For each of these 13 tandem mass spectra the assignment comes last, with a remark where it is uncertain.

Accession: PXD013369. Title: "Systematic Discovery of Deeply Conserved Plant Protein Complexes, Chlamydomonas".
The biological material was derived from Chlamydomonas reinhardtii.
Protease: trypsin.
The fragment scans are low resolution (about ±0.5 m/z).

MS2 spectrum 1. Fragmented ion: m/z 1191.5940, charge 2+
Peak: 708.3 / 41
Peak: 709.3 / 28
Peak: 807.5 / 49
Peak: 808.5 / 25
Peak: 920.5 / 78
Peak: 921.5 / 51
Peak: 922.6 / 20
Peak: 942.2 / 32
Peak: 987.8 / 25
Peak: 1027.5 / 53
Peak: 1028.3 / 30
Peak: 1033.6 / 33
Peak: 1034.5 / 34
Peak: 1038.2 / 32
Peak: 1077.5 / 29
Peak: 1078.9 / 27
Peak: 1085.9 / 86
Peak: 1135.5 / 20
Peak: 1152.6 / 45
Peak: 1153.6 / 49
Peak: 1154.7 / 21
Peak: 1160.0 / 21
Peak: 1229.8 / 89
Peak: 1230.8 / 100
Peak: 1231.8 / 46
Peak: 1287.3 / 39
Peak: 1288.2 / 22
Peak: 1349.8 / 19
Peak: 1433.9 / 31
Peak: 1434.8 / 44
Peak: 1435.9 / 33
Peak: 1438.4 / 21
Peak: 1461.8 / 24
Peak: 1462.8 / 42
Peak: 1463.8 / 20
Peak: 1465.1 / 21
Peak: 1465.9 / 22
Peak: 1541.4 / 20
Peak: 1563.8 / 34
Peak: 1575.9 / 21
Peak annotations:
- y7, 708.3
- y8, 807.5
- y8 isotope, 808.5
- y9, 920.5
- y9 isotope, 921.5
- y10, 1033.6
- b10-17, 1135.5
- b10, 1152.6
- y12, 1229.8
- y14, 1433.9
- b13, 1461.8
Top candidate: LIEYATQEGM[Oxidation]PVIIVC[Carbamidomethyl]TSGGAR isolated at M+1 - about even, 55%; or LIEYATQ[Deamidated]EGM[Oxidation]PVIIVC[Carbamidomethyl]TSGGAR - less likely, 30%

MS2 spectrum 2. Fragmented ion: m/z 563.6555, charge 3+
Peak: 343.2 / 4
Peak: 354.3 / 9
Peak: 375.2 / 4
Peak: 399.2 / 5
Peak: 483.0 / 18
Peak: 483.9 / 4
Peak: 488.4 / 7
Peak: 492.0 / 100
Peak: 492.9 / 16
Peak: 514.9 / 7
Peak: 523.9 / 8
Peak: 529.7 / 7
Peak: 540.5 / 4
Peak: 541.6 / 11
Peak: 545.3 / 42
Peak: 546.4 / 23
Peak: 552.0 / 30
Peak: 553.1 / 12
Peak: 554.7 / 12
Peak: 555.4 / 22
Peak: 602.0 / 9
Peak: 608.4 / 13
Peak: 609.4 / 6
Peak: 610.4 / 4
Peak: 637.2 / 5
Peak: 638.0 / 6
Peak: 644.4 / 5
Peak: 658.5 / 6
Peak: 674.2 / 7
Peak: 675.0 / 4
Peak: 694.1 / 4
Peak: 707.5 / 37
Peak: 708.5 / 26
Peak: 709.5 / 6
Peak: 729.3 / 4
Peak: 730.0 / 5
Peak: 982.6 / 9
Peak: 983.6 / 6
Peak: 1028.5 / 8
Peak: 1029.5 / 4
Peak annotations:
- y3, 343.2
- b7^2+, 354.3
- y9^2+, 492.0
- b10^2+, 540.5
- y10^2+, 541.6
- b6, 608.4
- b6 isotope, 609.4
- b13^2+, 674.2
- b7, 707.5
- y9, 982.6
- y9 isotope, 983.6
Top candidate: KVSPPVVPGW[Dioxidation]GPLPAR - less likely, 25%

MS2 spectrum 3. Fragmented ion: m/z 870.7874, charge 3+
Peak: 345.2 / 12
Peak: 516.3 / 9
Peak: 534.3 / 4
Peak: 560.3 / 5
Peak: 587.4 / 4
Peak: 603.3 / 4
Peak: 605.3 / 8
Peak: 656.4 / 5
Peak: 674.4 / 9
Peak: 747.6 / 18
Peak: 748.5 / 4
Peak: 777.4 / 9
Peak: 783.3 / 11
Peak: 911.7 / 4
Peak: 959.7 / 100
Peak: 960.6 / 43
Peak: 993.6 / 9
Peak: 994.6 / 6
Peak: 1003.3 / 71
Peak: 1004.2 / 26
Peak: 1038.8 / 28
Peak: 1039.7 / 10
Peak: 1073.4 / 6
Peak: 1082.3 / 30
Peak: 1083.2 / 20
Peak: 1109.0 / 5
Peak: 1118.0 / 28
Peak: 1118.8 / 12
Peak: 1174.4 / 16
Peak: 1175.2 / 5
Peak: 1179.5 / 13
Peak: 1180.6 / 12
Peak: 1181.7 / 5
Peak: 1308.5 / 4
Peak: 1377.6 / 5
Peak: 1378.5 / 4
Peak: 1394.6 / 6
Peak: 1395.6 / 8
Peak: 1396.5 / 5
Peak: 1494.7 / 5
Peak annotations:
- b5-18, 516.3
- b5, 534.3
- b6-18, 587.4
- b6, 605.3
- b7-18, 674.4
- y22-18^3+ or y22-17^3+, 777.4
- y22^3+, 783.3
- y17^2+, 959.7
- y18^2+, 1003.3
- y19^2+, 1038.8
- y20^2+, 1082.3
- y21^2+, 1118.0
- y22^2+, 1174.4
Top candidate: VYLASASPPVVYPNVYGVDMPSRK isolated at M+1 - highly likely, 85%
Matched intensity: 56%

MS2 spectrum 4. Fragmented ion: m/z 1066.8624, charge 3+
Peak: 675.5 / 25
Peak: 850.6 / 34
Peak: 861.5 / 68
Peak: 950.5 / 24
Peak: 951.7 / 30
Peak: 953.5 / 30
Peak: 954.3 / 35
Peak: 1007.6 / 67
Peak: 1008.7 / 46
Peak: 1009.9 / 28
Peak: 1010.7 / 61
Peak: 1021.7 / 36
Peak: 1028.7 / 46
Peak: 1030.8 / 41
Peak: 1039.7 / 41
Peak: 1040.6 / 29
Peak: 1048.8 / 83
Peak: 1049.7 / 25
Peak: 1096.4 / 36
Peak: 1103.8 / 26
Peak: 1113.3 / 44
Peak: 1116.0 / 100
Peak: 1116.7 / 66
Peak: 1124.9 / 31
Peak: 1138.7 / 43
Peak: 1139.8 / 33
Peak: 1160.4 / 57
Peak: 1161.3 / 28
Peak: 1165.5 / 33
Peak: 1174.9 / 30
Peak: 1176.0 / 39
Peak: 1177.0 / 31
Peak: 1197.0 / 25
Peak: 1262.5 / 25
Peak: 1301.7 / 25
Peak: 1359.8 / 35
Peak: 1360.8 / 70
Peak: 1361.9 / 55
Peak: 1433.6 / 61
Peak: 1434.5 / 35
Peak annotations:
- y7, 675.5
- b9, 850.6
- y10, 950.5
- y11, 1007.6
- y11 isotope, 1008.7
- b20^2+, 1030.8
- b21^2+, 1096.4
- b22^2+, 1124.9
- y12, 1138.7
- y12 isotope, 1139.8
- y23^2+, 1174.9
- b24^2+, 1197.0
- b25^2+, 1262.5
- y13, 1301.7
- b29^2+, 1433.6
Top candidate: TGTGLLHGIPVALGVM[Oxidation]DFTYMGGSMGSVVGEK isolated at M+1 - highly likely, 90%
Matched intensity: 33%

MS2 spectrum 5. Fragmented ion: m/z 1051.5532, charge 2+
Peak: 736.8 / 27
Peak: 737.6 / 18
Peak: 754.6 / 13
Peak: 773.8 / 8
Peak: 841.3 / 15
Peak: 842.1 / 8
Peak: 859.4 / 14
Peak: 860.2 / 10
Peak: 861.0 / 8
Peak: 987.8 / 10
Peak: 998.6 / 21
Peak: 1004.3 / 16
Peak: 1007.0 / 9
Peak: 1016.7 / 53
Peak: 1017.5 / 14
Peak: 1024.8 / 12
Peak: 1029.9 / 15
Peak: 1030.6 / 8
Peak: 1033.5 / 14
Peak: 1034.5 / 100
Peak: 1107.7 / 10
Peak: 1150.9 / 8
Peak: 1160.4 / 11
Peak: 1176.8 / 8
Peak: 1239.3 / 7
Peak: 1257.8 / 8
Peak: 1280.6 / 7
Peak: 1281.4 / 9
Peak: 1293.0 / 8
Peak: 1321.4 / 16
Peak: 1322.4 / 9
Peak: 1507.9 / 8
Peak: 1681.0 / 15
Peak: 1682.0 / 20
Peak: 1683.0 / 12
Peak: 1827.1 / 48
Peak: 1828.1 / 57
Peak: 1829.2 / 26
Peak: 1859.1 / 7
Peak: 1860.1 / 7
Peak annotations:
- y11, 1176.8
- b11, 1257.8
- b17, 1827.1
- b17 isotope, 1828.1
- y17, 1859.1
- y17 isotope, 1860.1
Top candidate: SRPTEQNLFAIVQGGLDTR - more likely than not, 80%

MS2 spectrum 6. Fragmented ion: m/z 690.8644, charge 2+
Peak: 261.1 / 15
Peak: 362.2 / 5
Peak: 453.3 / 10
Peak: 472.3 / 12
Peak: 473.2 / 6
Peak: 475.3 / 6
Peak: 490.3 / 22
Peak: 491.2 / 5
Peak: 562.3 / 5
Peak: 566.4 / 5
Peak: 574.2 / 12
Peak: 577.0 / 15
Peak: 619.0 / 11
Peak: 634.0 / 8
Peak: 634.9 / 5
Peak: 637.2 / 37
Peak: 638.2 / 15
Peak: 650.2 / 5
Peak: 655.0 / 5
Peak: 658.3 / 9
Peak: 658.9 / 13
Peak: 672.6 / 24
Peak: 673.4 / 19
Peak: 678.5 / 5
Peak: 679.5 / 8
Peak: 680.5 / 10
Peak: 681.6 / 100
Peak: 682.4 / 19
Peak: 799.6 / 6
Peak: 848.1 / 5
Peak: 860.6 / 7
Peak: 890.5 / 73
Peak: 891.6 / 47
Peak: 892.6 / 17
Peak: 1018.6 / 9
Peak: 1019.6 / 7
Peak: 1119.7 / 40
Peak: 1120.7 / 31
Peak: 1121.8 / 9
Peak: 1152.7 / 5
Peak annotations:
- b2, 261.1
- b3, 362.2
- y3, 453.3
- b4-18, 472.3
- b4, 490.3
- b4 isotope, 491.2
- y4, 566.4
- y10^2+, 634.0
- y5, 680.5
- parent-18^2+, 681.6
- y7, 890.5
- y7 isotope, 891.6
- y8, 1018.6
- y8 isotope, 1019.6
- y9, 1119.7
- y9 isotope, 1120.7
Top candidate: IM[Oxidation]TQPINLMFR isolated at M+1 - almost certain, 99%
Matched intensity: 60%

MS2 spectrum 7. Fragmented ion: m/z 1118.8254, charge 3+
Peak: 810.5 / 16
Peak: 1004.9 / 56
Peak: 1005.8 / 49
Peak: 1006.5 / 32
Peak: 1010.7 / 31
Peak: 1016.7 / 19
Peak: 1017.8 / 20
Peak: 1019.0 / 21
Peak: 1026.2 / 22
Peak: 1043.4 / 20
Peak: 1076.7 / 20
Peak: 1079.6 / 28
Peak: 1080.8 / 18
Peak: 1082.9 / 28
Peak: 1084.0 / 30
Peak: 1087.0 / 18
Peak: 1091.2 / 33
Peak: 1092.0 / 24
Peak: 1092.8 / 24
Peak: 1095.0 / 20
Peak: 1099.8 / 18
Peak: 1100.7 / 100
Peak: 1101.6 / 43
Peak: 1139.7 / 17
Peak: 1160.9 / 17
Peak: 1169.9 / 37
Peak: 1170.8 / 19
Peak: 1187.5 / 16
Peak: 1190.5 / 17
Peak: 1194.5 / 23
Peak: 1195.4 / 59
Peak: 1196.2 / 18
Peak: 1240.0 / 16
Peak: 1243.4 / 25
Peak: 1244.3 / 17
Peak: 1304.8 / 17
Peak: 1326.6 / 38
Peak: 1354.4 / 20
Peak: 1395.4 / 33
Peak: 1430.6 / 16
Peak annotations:
- y7, 810.5
- y17^2+, 1004.9
- y9, 1010.7
- y19^2+, 1084.0
- y10, 1139.7
- y21^2+, 1169.9
- b11, 1187.5
- y22^2+, 1243.4
- b25^2+, 1395.4
- b26^2+, 1430.6
Top candidate: ADSVTC[Carbamidomethyl]SFFGDGTC[Carbamidomethyl]N[Deamidated]VGQFYESLNMAALYK isolated at M+1 - about even, 55%; or ADSVTC[Carbamidomethyl]SFFGDGTC[Carbamidomethyl]NVGQ[Deamidated]FYESLNMAALYK isolated at M+1 - less likely, 10%; or ADSVTC[Carbamidomethyl]SFFGDGTC[Carbamidomethyl]NVGQFYESLNMAALYK isolated at M+2 - less likely, 5%

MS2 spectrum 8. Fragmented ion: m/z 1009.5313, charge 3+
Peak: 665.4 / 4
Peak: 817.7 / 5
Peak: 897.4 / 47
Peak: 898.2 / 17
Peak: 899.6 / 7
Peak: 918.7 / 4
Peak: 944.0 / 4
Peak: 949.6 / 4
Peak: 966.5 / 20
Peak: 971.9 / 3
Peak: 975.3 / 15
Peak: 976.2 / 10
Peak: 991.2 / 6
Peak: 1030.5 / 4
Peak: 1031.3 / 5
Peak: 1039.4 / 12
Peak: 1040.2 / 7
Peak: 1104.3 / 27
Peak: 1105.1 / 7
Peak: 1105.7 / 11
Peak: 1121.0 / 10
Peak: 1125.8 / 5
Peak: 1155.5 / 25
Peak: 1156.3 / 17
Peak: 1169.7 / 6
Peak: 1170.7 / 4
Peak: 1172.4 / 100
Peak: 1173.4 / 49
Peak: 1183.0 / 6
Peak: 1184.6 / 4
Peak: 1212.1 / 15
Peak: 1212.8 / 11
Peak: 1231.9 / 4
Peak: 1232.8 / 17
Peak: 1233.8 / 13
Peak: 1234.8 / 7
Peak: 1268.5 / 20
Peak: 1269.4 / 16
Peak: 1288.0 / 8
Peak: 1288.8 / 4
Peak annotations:
- b8, 817.7
- y16^2+, 897.4
- y8, 966.5
- y17^2+, 975.3
- y18^2+, 1039.4
- y20^2+, 1155.5
- b22-18^2+, 1172.4
- y21^2+, 1212.1
- b11, 1232.8
- b11 isotope, 1233.8
- y22^2+, 1268.5
Top candidate: VYAGVLITMQRPPN[Deamidated]AGLNYGPFVEYVR isolated at M+1 - about even, 50%; or VYAGVLITMQRPPNAGLN[Deamidated]YGPFVEYVR isolated at M+1 - less likely, 30%

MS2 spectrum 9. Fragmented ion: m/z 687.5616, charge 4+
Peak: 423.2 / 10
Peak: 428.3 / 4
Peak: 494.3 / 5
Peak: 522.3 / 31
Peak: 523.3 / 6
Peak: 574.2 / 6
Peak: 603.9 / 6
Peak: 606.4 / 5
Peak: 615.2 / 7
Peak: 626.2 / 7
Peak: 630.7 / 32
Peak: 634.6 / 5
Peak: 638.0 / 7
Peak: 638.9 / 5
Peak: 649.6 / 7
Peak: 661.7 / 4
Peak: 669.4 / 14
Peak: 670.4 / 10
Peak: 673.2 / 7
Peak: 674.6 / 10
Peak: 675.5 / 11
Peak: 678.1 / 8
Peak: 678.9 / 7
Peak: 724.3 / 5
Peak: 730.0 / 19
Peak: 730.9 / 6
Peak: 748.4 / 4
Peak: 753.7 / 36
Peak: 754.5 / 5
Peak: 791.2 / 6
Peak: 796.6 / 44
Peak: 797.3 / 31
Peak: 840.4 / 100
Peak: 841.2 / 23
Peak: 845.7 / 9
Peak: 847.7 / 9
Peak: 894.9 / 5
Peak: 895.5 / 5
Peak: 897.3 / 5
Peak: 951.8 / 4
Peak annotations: none made
Top candidate: unassigned

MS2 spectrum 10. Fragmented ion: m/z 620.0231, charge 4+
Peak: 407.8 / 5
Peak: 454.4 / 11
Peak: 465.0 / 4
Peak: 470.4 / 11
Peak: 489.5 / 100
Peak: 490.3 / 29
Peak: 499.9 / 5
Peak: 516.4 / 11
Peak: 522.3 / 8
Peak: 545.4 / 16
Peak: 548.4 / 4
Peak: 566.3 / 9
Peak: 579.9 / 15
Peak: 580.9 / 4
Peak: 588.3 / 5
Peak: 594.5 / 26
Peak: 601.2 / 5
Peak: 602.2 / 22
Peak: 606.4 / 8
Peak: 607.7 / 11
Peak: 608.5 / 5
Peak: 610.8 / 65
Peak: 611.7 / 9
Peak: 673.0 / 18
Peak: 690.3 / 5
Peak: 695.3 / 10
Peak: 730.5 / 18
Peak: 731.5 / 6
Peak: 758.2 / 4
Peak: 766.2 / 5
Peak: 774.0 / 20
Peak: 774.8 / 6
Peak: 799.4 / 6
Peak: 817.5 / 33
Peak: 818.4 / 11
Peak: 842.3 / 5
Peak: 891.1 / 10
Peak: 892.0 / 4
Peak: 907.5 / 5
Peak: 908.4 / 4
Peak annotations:
- y14^3+, 516.4
- y9^2+, 522.3
- y15^3+, 545.4
- b6, 548.4
- b11^2+, 566.3
- y10^2+, 579.9
- y16^3+, 594.5
- y12^2+, 673.0
- b7, 695.3
- y13^2+, 730.5
- y14^2+, 774.0
- y15^2+, 817.5
- b8, 842.3
- y16^2+, 891.1
Top candidate: GKGGFTFFSSDDADDAVHC[Carbamidomethyl]QGTR isolated at M+2 - highly likely, 90%
Matched intensity: 36%

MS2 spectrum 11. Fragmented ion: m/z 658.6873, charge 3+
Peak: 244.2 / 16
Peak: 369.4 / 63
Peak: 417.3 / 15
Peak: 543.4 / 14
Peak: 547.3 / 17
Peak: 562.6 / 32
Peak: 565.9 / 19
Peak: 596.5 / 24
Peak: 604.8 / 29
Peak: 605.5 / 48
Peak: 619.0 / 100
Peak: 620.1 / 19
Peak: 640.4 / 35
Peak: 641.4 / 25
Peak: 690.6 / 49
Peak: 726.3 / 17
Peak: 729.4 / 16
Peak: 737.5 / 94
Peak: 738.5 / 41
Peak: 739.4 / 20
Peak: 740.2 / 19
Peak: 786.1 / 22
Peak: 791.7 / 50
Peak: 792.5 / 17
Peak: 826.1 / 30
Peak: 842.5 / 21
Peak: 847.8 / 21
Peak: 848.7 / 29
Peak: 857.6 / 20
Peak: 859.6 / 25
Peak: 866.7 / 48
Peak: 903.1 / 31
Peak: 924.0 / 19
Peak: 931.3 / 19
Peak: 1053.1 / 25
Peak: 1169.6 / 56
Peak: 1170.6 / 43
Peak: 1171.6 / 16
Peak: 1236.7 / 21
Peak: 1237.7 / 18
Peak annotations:
- y7^2+, 369.4
- y5, 543.4
- b9^2+, 562.6
- y15^3+, 565.9
- b10^2+, 619.0
- y6, 640.4
- y13^2+, 726.3
- y7, 737.5
- y7 isotope, 738.5
- y14^2+, 791.7
- y15^2+, 847.8
- b10, 1236.7
- b10 isotope, 1237.7
Top candidate: DYIMQVVHHLPPPLSAR isolated at M+1 - highly likely, 90%
Matched intensity: 42%

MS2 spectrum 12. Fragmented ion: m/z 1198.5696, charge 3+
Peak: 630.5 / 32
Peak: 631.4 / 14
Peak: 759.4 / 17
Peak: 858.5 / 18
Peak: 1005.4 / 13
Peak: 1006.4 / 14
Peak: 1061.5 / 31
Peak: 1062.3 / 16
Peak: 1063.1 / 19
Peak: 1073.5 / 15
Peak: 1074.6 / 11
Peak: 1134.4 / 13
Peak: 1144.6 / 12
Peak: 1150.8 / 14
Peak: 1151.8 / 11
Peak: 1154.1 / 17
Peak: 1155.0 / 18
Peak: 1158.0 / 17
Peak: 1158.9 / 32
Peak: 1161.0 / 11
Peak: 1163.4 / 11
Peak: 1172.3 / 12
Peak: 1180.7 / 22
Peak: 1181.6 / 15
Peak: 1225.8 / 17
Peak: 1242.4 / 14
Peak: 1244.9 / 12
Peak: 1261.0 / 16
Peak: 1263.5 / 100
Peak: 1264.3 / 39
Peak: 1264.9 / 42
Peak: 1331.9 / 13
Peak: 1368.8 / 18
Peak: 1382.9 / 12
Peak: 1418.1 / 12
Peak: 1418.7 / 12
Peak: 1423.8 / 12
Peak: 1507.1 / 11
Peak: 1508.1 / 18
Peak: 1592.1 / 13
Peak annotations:
- y6, 630.5
- y6 isotope, 631.4
- y7, 759.4
- b9, 858.5
- y11, 1073.5
- y11 isotope, 1074.6
- y12, 1144.6
- b23^2+, 1154.1
- b24-18^2+, 1180.7
- y29^2+, 1418.7
Top candidate: AAPADFALTPTTTYEATEEALAAAAAGEGAEPDAATR isolated at M+1 - about even, 60%

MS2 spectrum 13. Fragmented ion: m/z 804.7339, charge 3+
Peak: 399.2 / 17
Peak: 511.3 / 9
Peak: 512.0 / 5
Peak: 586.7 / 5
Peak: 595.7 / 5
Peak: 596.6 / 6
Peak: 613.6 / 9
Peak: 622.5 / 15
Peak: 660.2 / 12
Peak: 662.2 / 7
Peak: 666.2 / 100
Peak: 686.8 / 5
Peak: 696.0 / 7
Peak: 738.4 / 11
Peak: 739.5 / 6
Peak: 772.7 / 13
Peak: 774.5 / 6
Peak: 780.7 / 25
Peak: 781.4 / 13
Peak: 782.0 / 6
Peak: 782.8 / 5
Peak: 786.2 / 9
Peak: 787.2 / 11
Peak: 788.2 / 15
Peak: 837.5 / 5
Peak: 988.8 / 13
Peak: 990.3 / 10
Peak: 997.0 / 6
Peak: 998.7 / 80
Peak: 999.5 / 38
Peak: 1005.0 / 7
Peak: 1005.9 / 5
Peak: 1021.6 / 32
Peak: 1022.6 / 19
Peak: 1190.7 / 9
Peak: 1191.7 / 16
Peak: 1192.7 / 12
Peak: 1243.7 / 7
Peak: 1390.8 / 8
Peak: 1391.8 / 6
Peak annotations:
- y9^2+, 511.3
- b12-18^2+, 613.6
- b12^2+, 622.5
- b13^2+, 696.0
- y6, 738.4
- y6 isotope, 739.5
- b15^2+, 788.2
- y9, 1021.6
- y9 isotope, 1022.6
- b12, 1243.7
- b13, 1390.8
- b13 isotope, 1391.8
Top candidate: GTVQSARDEVEAFPSVPDHEIK isolated at M+1 - about even, 60%